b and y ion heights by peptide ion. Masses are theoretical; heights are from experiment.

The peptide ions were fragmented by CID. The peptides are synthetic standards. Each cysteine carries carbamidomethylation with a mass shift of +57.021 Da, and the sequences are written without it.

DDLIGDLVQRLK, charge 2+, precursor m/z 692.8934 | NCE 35
[577.866, 100] y(10)^2
[928.557, 99] y(8)
[756.509, 55] y(6)
[635.380, 36] y(11)^2
[344.145, 29] b(3)
[521.324, 27] y(9)^2
[643.425, 25] y(5)
[544.357, 24] y(4)
[871.536, 16] y(7)
[1041.641, 15] y(9)
[464.782, 14] y(8)^2
[416.298, 12] y(3)
[629.278, 11] b(6)
[1238.674, 10] b(11)
[457.229, 9] b(4)
[1125.590, 8] b(10)
[563.299, 6] b(10)^2
[742.362, 5] b(7)
[514.251, 4] b(5)
[841.430, 4] b(8)
[378.758, 3] y(6)^2
[231.061, 2] b(2)
[260.197, 2] y(2)
[436.272, 2] y(7)^2

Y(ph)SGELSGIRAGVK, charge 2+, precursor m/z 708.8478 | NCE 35
[787.478, 100] y(8)
[700.446, 85] y(7)
[900.562, 63] y(9)
[543.817, 56] y(11)^2
[530.341, 53] y(5)
[1270.583, 48] b(12)
[1043.456, 25] b(9)
[517.133, 23] b(4)
[587.333, 22] y(12)^2
[374.240, 16] y(4)
[303.203, 15] y(3)
[643.425, 15] y(6)
[1114.493, 15] b(10)
[1171.514, 14] b(11)
[450.785, 13] y(9)^2
[630.217, 13] b(5)
[331.069, 12] b(2)
[515.306, 10] y(10)^2
[887.355, 10] b(8)
[1086.627, 7] y(11)
[586.261, 6] b(11)^2
[774.271, 5] b(7)
[388.090, 4] b(3)
[635.795, 4] b(12)^2
[1029.605, 4] y(10)
[394.243, 3] y(8)^2
[246.181, 2] y(2)
[557.750, 2] b(10)^2
[1173.659, 2] y(12)
[350.727, 1] y(7)^2
[522.232, 1] b(9)^2
[717.249, 1] b(6)

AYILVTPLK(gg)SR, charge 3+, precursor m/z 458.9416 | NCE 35
[570.859, 100] y(9)^2
[357.716, 41] y(5)^2
[514.317, 36] y(8)^2
[408.240, 27] y(6)^2
[235.108, 26] b(2)
[348.192, 14] b(3)
[714.426, 11] y(5)
[560.344, 7] b(5)
[262.151, 5] y(2)
[652.390, 5] y(10)^2
[815.473, 5] y(6)
[504.289, 4] y(3)
[661.392, 3] b(6)
[617.373, 2] y(4)
[914.542, 2] y(7)
[252.648, 1] y(3)^2
[600.853, 1] b(10)^2

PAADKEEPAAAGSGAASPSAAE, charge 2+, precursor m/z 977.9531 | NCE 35
[904.401, 100] y(11)
[1481.687, 75] b(17)
[741.341, 73] b(7)
[1214.565, 65] y(15)
[1051.505, 63] b(11)
[474.219, 59] y(5)
[1394.655, 46] b(16)
[868.908, 32] b(20)^2
[1323.618, 31] b(15)
[561.251, 30] y(6)
[909.431, 30] b(9)
[1195.559, 22] b(13)
[1343.607, 19] y(16)
[760.347, 17] y(9)
[1046.475, 14] y(13)
[1108.527, 14] b(12)
[355.161, 13] b(4)
[847.379, 10] y(10)
[893.908, 9] y(20)^2
[1600.745, 9] y(18)
[632.289, 8] y(7)
[833.389, 8] b(19)^2
[483.256, 7] b(5)
[612.299, 6] b(6)
[858.390, 6] y(19)^2
[626.794, 5] b(14)^2
[703.326, 5] y(8)
[1252.580, 5] b(14)
[838.394, 4] b(8)
[1715.772, 4] y(19)
[697.831, 3] b(16)^2
[800.876, 3] y(18)^2
[1472.650, 3] y(17)
[929.427, 2] y(21)^2
[980.468, 2] b(10)
[1786.809, 2] y(20)
[662.312, 1] b(15)^2
[789.873, 1] b(18)^2

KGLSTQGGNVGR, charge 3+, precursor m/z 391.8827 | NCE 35
[559.295, 100] y(6)
[299.208, 78] b(3)
[232.140, 56] y(2)
[471.754, 35] b(10)^2
[308.177, 32] b(6)^2
[280.151, 31] y(6)^2
[331.209, 27] y(3)
[445.252, 27] y(4)
[487.287, 26] b(5)
[336.687, 24] b(7)^2
[502.273, 23] y(5)
[615.346, 22] b(6)
[344.180, 19] y(7)^2
[422.220, 19] b(9)^2
[365.198, 18] b(8)^2
[223.130, 9] y(4)^2
[251.640, 9] y(5)^2
[438.220, 6] y(9)^2
[672.367, 6] b(7)
[175.119, 5] y(1)
[523.273, 4] y(11)^2
[729.389, 4] b(8)
[166.108, 3] y(3)^2
[843.432, 3] b(9)
[186.124, 2] b(2)
[244.147, 2] b(5)^2
[386.240, 2] b(4)
[494.762, 2] y(10)^2
[500.265, 2] b(11)^2

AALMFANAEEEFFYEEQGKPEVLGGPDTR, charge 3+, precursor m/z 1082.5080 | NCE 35
[1430.159, 100] y(25)^2
[1356.625, 69] y(24)^2
[1228.566, 68] y(21)^2
[1321.106, 67] y(23)^2
[1264.085, 46] y(22)^2
[1322.617, 34] b(23)^2
[1164.045, 27] y(20)^2
[1495.679, 24] y(26)^2
[1040.537, 19] y(10)
[887.934, 18] y(16)^2
[806.402, 10] y(15)^2
[790.392, 9] b(8)
[605.312, 8] b(6)
[961.468, 7] y(17)^2
[715.373, 6] y(7)
[534.274, 5] b(5)
[602.289, 5] y(6)
[1035.002, 5] y(18)^2
[613.330, 4] y(12)^2
[677.360, 4] y(13)^2
[719.354, 4] b(7)
[1048.477, 4] b(10)
[1177.519, 4] b(11)
[1471.656, 4] b(13)
[1552.221, 4] y(27)^2
[520.772, 3] y(10)^2
[584.820, 3] y(11)^2
[919.434, 3] b(9)
[1099.524, 3] y(19)^2
[1324.588, 3] b(12)
[1536.203, 3] b(28)^2
[387.206, 2] b(4)
[741.881, 2] y(14)^2
[943.484, 2] y(9)
[1103.494, 2] b(19)^2
[1216.541, 2] b(21)^2
[1225.654, 2] y(12)
[1266.075, 2] b(22)^2
[1379.639, 2] b(25)^2
[1351.128, 1] b(24)^2
[1634.720, 1] b(14)

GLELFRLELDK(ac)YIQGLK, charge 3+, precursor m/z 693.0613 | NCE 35
[966.035, 100] b(16)^2
[954.035, 40] y(15)^2
[880.983, 31] b(14)^2
[832.972, 30] y(13)^2
[889.514, 26] y(14)^2
[678.880, 19] b(11)^2
[760.411, 17] b(12)^2
[558.361, 16] y(5)
[560.308, 16] b(5)
[681.387, 15] y(11)^2
[909.493, 15] b(15)^2
[816.953, 14] b(13)^2
[721.424, 13] y(6)
[317.218, 12] y(3)
[958.536, 11] b(8)
[445.277, 8] y(4)
[716.409, 8] b(6)
[536.313, 7] b(9)^2
[1006.557, 6] y(8)
[1119.641, 6] y(9)
[300.155, 5] b(3)
[593.827, 5] b(10)^2
[891.530, 5] y(7)
[446.269, 4] y(7)^2
[479.771, 4] b(8)^2
[503.782, 4] y(8)^2
[413.239, 3] b(4)
[759.438, 3] y(12)^2
[829.493, 3] b(7)
[1071.620, 3] b(9)
[1186.647, 3] b(10)
[415.250, 2] b(7)^2
[624.845, 2] y(10)^2
[260.197, 1] y(2)
[1356.752, 1] b(11)
[1519.816, 1] b(12)

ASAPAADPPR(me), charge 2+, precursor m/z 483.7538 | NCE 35
[369.201, 100] y(7)^2
[383.240, 25] y(3)
[404.719, 24] y(8)^2
[584.267, 13] b(7)
[737.394, 10] y(7)
[498.267, 7] y(4)
[569.304, 5] y(5)
[469.241, 4] b(6)
[398.203, 2] b(5)
[640.341, 2] y(6)
[448.235, 1] y(9)^2

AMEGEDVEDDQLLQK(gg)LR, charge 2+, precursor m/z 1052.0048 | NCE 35
[1371.723, 100] y(10)
[658.399, 98] y(4)
[771.484, 90] y(5)
[1242.680, 71] y(9)
[530.341, 60] y(3)
[1127.653, 53] y(8)
[1012.626, 51] y(7)
[884.568, 47] y(6)
[1470.791, 28] y(11)
[1585.818, 22] y(12)
[732.287, 17] b(7)
[1332.526, 16] b(12)
[976.356, 14] b(9)
[1445.610, 14] b(13)
[1928.891, 14] b(16)
[633.218, 13] b(6)
[886.445, 13] y(14)^2
[950.966, 13] y(15)^2
[1091.383, 13] b(10)
[861.329, 11] b(8)
[1573.669, 11] b(14)
[1219.442, 10] b(11)
[1815.807, 10] b(15)
[793.413, 8] y(12)^2
[1016.486, 5] y(16)^2
[518.192, 4] b(5)
[686.365, 3] y(10)^2
[857.934, 3] y(13)^2
[1771.882, 3] y(14)
[735.899, 2] y(11)^2
[332.127, 1] b(3)
[389.149, 1] b(4)
[1714.861, 1] y(13)
[1900.925, 1] y(15)

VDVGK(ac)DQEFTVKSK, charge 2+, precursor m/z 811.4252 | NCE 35
[704.378, 100] y(12)^2
[654.843, 23] y(11)^2
[1081.552, 21] y(9)
[966.525, 19] y(8)
[656.325, 8] b(6)
[709.424, 8] y(6)
[362.240, 7] y(3)
[562.356, 7] y(5)
[761.891, 7] y(13)^2
[1308.679, 6] y(11)
[838.467, 5] y(7)
[1260.611, 5] b(11)
[541.298, 4] b(5)
[626.333, 4] y(10)^2
[461.308, 3] y(4)
[913.426, 3] b(8)
[1060.495, 3] b(9)
[1251.658, 3] y(10)
[234.145, 2] y(2)
[784.384, 2] b(7)
[1161.542, 2] b(10)
[1475.738, 2] b(13)
[738.372, 1] b(13)^2
[1388.706, 1] b(12)

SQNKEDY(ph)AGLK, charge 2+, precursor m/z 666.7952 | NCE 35
[559.250, 100] y(9)^2
[631.285, 98] y(5)
[1186.478, 52] b(10)
[746.312, 51] y(6)
[702.305, 49] b(6)
[1117.493, 49] y(9)
[1003.450, 42] y(8)
[875.355, 38] y(7)
[216.098, 24] b(2)
[388.255, 22] y(4)
[1073.394, 20] b(9)
[587.278, 17] b(5)
[317.218, 14] y(3)
[1016.372, 14] b(8)
[330.141, 12] b(3)
[945.335, 12] b(7)
[502.228, 10] y(8)^2
[458.236, 8] b(4)
[260.197, 4] y(2)
[537.200, 3] b(9)^2
[623.279, 3] y(10)^2
[593.742, 2] b(10)^2
[508.690, 1] b(8)^2

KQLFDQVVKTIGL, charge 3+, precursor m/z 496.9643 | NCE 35
[630.419, 100] y(6)
[430.237, 50] b(7)^2
[650.885, 44] b(11)^2
[531.350, 32] y(5)
[315.713, 25] y(6)^2
[679.396, 25] b(12)^2
[479.771, 24] b(8)^2
[760.399, 23] b(6)
[380.703, 19] b(6)^2
[729.487, 15] y(7)
[365.247, 14] y(7)^2
[632.340, 12] b(5)
[859.467, 12] b(7)
[370.245, 6] b(3)
[594.343, 6] b(10)^2
[189.123, 5] y(2)
[517.313, 4] b(4)
[680.895, 4] y(12)^2
[429.276, 3] y(8)^2
[560.324, 3] y(10)^2
[616.866, 3] y(11)^2
[302.207, 2] y(3)
[403.255, 2] y(4)
[486.790, 2] y(9)^2
[958.536, 2] b(8)

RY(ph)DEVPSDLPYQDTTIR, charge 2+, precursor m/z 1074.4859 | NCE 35
[1106.584, 100] y(9)
[1042.388, 97] b(8)
[1405.696, 57] y(12)
[993.500, 41] y(8)
[743.276, 37] b(5)
[1155.472, 30] b(9)
[515.165, 20] b(3)
[1658.673, 20] b(13)
[644.208, 16] b(4)
[490.298, 15] y(4)
[1633.807, 14] y(14)
[1504.764, 10] y(13)
[733.384, 4] y(6)
[1221.611, 4] y(10)
[1543.646, 4] b(12)
[605.325, 3] y(5)
[1415.588, 3] b(11)
[400.138, 2] b(2)
[626.766, 2] b(10)^2
[840.329, 2] b(6)
[896.447, 2] y(7)
[927.361, 2] b(7)
[1308.643, 2] y(11)
[389.251, 1] y(3)
[1252.525, 1] b(10)
[1748.834, 1] y(15)
[1973.853, 1] b(16)